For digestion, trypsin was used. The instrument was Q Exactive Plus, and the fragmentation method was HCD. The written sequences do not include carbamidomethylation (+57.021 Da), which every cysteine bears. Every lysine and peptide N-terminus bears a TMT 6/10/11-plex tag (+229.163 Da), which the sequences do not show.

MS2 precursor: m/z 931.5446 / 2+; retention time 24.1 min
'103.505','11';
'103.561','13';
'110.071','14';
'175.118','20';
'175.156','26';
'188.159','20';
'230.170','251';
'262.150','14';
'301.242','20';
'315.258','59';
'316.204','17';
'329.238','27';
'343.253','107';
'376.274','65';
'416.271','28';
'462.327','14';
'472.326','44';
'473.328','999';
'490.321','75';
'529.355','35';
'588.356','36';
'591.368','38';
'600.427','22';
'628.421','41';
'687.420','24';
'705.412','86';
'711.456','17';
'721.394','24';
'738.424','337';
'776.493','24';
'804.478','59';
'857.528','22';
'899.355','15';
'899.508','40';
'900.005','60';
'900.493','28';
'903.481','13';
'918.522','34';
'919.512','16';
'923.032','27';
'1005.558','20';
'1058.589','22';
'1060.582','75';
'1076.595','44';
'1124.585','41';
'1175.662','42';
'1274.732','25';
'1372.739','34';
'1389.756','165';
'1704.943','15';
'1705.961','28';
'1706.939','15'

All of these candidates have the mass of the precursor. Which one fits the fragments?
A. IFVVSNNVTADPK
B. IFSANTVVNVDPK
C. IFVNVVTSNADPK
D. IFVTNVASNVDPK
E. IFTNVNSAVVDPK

Answer: E
The b and y ion matches total 8 for A, 10 for B, 9 for C, 12 for D and 17 for E.

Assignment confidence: firm, 99%
Peak assignments: y1 = 376.274, y2 = 473.328, y3 = 588.356, y4 = 687.420, y6 = 857.528, y8 = 1058.589, b1 = 343.253, b2 = 490.321, b3 = 591.368, b4 = 705.412, b5 = 804.478, b6 = 918.522, b7 = 1005.558, b8 = 1076.595, b9 = 1175.662, b10 = 1274.732, b11 = 1389.756, a1 = 315.258, a2 = 462.327, prec-NH3²⁺ = 923.032, cleaved tag = 230.170
Likely co-fragmented peptide: VSLVM[+15.9949]AYDPPAGALGR (2+), giving y1 = 175.118, b2 = 416.271, b3 = 529.355, b4 = 628.421, y8 = 738.424, b8 = 1124.585